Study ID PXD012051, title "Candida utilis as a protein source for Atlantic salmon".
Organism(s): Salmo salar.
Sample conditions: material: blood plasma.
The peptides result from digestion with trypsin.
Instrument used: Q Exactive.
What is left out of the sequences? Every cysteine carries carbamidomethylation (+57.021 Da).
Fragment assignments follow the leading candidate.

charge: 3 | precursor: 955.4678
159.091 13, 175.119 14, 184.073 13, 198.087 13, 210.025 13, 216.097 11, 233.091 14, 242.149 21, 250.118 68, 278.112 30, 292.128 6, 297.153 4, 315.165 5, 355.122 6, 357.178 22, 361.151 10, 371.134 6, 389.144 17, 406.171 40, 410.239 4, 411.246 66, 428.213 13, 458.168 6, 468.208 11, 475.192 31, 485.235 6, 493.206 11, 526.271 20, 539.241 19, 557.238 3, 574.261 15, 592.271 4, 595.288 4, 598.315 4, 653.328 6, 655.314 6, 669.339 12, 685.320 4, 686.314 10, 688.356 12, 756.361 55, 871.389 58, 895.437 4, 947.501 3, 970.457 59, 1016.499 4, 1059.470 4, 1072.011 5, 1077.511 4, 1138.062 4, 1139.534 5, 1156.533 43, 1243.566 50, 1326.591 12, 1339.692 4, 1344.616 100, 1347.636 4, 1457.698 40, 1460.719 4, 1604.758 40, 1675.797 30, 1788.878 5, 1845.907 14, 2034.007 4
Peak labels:
y1 +R	175.12
y3 +HV	411.25
y4 +D	526.27
y5 +E	655.31
y6 +T	756.36
y7 +D	871.39
y8 +V	970.46
y9 +W	1156.53
y10 +S	1243.57
y11 +T	1344.62
y12 +I	1457.70
y13 +F	1604.76
y14 +A	1675.80
y15 +L	1788.88
y16 +G	1845.91
b2 +NY	278.11
b3 +Q	406.17
b4 +S	493.21
b5 +V	592.27
y19-NH3++	1072.01
b3-NH3	389.14
b4-H2O	475.19
b5-H2O	574.26
b10-NH3	1059.47
a2	250.12
internal QS-H2O	198.09
internal QS	216.10
internal LQ	242.15
internal YQ	292.13
internal QSV-H2O	297.15
internal QSV	315.17
internal LQD	357.18
internal LQDA	428.21
W immonium	159.09
Candidates, best first:
1) NYQSVLQDAGLAFITSWVDTEDHVR	confident
Mods: none; Chemical formula: C127H190N34O42; Error: +1.4 ppm; Intensity explained: 81%; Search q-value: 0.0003; Organism: Salmo salar; Neutral mass: 2863.382 Da; Order not shown by the fragments: N1-Y2, L6-A9, H23-V24